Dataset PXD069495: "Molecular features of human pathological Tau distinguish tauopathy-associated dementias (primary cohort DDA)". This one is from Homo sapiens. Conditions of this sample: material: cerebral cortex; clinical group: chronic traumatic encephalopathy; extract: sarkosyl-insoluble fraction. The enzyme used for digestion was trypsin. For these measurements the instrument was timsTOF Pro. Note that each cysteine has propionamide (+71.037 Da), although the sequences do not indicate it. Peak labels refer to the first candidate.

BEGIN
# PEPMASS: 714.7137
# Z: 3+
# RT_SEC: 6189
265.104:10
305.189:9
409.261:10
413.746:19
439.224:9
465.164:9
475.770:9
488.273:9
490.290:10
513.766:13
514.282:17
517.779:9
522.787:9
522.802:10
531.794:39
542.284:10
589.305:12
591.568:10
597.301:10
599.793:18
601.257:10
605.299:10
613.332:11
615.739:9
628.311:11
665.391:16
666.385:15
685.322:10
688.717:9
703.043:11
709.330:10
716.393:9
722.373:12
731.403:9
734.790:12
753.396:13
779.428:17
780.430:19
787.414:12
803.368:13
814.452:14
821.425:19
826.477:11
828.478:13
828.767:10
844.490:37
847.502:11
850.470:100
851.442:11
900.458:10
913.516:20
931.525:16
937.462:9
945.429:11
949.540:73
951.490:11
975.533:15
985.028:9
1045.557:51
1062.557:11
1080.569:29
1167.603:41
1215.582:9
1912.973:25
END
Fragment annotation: 413.746 b7-H2O++ | 439.224 y3 | 488.273 b8++ | 522.787 b9-H2O++ | 531.794 b9++ | 597.301 b10++ | 613.332 b5-NH3 | 665.391 y5 | 731.403 b6 | 779.428 y6 | 787.414 b14-NH3++ | 826.477 b7-H2O | 844.490 b7 | 850.470 y7 | 931.525 y8-H2O | 949.540 y8 | 975.533 b8 | 1045.557 b9-NH3 | 1062.557 b9 | 1080.569 y9 | 1167.603 y10
Leading candidate: QIKPYTLMSMVANLLYEK
Probability: 99%
Share of listed intensity explained: 52%
Bonds covered: 9 of 17
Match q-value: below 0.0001
Protein: Proteasome subunit beta type-3 (PSMB3, P49720)
Observed mass: 2141.119 Da
Residues whose order the peaks leave open: Q1-T6, Y16-K18